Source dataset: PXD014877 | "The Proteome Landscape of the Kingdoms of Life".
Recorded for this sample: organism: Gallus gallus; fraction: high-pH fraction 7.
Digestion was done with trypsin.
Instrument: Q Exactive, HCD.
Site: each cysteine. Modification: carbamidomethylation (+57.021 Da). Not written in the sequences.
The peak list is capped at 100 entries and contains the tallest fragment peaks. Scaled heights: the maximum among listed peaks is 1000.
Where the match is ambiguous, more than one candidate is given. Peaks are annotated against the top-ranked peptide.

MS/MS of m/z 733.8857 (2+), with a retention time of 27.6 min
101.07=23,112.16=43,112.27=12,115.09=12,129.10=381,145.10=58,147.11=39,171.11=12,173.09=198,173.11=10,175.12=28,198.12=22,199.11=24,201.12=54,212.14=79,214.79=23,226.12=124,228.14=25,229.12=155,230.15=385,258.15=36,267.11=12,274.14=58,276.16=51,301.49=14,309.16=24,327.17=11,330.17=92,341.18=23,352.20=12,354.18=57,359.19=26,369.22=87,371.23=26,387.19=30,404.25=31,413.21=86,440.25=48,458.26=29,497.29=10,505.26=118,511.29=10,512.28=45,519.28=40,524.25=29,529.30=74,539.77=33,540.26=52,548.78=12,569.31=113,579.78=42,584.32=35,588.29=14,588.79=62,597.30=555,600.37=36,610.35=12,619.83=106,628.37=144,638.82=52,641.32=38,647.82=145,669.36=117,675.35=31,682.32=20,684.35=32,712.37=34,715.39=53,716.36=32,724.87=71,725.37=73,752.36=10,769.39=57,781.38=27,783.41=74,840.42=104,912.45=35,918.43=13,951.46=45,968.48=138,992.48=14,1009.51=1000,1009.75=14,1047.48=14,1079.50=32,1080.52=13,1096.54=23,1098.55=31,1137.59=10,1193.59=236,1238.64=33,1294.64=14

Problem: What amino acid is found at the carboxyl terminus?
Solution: Arginine, R.

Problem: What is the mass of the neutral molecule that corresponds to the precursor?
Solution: From (m/z − 1.00728) × 2 we get 1465.757 Da.

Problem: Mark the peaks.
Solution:
1009.51,y(9)
229.12,b(2)
505.26,y(9)++
569.31,y(10)++
619.83,y(11)++
330.17,b(3)
369.22,y(3)
783.41,y(7)
725.37,precursor-NH3++
724.87,precursor-H2O++
201.12,a(2)
440.25,b(4)-H2O
584.32,y(5)
912.45,y(8)
712.37,y(6)
1238.64,y(11)
684.35,b(6)
675.35,y(12)-H2O++
1098.55,b(10)
458.26,b(4)
175.12,y(1)
359.19,ETK internal
341.18,ETK-H2O internal
101.07,Q immonium
992.48,y(9)-NH3
1080.52,b(10)-H2O
352.20,y(3)-NH3
1137.59,y(10)
497.29,y(4)

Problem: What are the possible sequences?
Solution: VETKPEAQSQPPR - 99%
Apparently also in the isolation window: TATPQQAQEVHEK, charge 2, m/z 733.87; its peaks: y(1) 147.11, b(2) 173.09, b(3) 274.14, y(2) 276.16, y(3) 413.21, y(4) 512.28, y(7) 840.42, y(8) 968.48, y(9) 1096.54, y(10) 1193.59, y(11) 1294.64